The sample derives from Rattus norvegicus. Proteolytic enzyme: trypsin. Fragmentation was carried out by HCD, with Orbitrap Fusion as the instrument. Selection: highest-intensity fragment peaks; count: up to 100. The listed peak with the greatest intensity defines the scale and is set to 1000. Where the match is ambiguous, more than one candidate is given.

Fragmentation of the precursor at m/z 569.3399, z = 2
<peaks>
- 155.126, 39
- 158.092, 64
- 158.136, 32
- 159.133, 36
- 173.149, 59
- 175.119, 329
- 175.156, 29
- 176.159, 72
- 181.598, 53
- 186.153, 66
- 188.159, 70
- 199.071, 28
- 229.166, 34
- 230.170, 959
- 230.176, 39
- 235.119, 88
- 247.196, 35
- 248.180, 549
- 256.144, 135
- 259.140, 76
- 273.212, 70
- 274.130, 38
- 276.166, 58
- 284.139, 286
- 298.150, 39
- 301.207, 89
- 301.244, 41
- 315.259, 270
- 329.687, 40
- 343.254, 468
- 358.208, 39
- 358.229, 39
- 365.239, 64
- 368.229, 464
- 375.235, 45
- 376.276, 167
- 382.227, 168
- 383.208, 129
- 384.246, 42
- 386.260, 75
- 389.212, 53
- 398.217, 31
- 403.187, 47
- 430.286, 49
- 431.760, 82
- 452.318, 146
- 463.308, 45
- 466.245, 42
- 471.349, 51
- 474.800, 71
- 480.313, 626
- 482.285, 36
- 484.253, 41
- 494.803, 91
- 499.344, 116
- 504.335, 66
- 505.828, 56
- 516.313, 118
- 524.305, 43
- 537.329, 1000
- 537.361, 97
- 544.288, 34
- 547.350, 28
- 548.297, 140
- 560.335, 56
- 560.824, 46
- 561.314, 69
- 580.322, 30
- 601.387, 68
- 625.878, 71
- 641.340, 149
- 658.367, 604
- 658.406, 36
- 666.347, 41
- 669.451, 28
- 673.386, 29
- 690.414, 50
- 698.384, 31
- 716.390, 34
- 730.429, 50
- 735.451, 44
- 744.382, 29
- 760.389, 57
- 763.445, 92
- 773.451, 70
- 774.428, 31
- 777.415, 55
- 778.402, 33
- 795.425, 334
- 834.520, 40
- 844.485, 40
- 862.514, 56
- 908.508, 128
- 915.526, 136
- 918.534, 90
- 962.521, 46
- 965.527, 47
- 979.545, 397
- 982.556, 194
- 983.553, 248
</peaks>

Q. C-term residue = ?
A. R, arginine.

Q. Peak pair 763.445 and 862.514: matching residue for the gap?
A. Delta = 99.069; match: valine (V) (residue mass 99.068).

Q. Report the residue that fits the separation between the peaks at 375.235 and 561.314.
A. Gap: 186.079 | Match: tryptophan (W) | Residue mass: 186.079

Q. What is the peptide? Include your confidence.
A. [TMT6plex]-LHPWVTR
Confidence in the match: 99%

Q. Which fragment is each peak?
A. y1-NH3 at 158.092, y1 at 175.119, whole tag at 230.170, y2-NH3 at 259.140, y2 at 276.166, a1 at 315.259, y5++ at 329.687, b1 at 343.254, y3-NH3 at 358.208, y3 at 375.235, b4++ at 382.227, int PWV at 383.208, y6-H2O++ at 389.212, y6++ at 398.217, b5++ at 431.760, a2 at 452.318, b2 at 480.313, b6++ at 482.285, int PWVT at 484.253, y4-NH3 at 544.288, precursor-H2O++ at 560.335, precursor-NH3++ at 560.824, y4 at 561.314, y5-NH3 at 641.340, y5 at 658.367, a4 at 735.451, b4 at 763.445, y6-H2O at 777.415, y6-NH3 at 778.402, y6 at 795.425, a5 at 834.520, b5 at 862.514

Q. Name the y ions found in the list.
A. y1, y2, y3, y4, y5 and y6.

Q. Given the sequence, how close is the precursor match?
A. Theory gives m/z 569.3402; the error is then -0.4 ppm.